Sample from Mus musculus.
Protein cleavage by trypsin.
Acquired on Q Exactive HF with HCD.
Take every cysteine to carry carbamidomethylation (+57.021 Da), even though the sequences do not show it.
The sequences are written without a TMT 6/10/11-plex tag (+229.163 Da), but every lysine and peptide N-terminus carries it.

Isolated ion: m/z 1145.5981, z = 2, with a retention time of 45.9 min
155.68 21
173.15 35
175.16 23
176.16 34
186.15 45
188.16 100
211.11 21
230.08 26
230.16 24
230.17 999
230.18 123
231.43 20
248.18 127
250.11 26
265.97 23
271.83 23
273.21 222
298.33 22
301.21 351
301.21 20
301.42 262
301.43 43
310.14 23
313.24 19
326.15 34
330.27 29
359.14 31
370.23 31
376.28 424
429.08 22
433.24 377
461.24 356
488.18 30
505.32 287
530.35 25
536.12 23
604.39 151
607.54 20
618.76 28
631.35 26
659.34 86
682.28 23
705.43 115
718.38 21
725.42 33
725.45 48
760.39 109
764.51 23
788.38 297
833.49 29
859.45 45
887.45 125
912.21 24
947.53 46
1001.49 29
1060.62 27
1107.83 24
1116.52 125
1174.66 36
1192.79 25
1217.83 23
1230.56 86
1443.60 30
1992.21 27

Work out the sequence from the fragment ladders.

Precursor: m/z 1145.5981; charge: 2+; neutral mass: 2289.182 Da.

y series, read from the C-terminus, beginning at water plus a proton (19.018):
y1 376.28: +357.26 = K(+229.16)
y2 505.32: +129.04 = E
y3 604.39: +99.07 = V
y4 705.43: +101.04 = T
y5 833.49: +128.06 = Q
y6 947.53: +114.04 = N
y7 1060.62: +113.09 = L/I
y8 1174.66: +114.04 = N
Step from the last y ion to MH+: 1115.53 = an unresolved gap

b ions, from the N-terminus, starting at a proton (1.007):
b1 301.21: +300.20 = A with the terminal +229.16
b2 461.24: +160.03 = C(+57.02)
b4 659.34: +198.10 = a gap consistent with P + T
b5 788.38: +129.04 = E
b6 887.45: +99.07 = V
b7 1001.49: +114.04 = N
b8 1116.52: +115.03 = D
b9 1230.56: +114.04 = N

Result: AC(198.10 Da)EVNDNLNQTVEK, incomplete where a mass is shown. Each L may be isoleucine.

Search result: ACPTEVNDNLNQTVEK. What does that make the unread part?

198.10 Da is PT, whose residues add up to 198.100.
Peptide mass: 2289.168 Da (calculated).

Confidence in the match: 0.99
Peak identities: [(376.28, "y1"), (505.32, "y2"), (604.39, "y3"), (705.43, "y4"), (833.49, "y5"), (947.53, "y6"), (1060.62, "y7"), (1174.66, "y8"), (301.21, "b1"), (461.24, "b2"), (659.34, "b4"), (788.38, "b5"), (887.45, "b6"), (1001.49, "b7"), (1116.52, "b8"), (1230.56, "b9"), (273.21, "a1"), (433.24, "a2"), (631.35, "a4"), (760.39, "a5"), (859.45, "a6"), (230.08, "internal ND"), (359.14, "internal CPT"), (488.18, "internal CPTE"), (230.17, "intact tag")]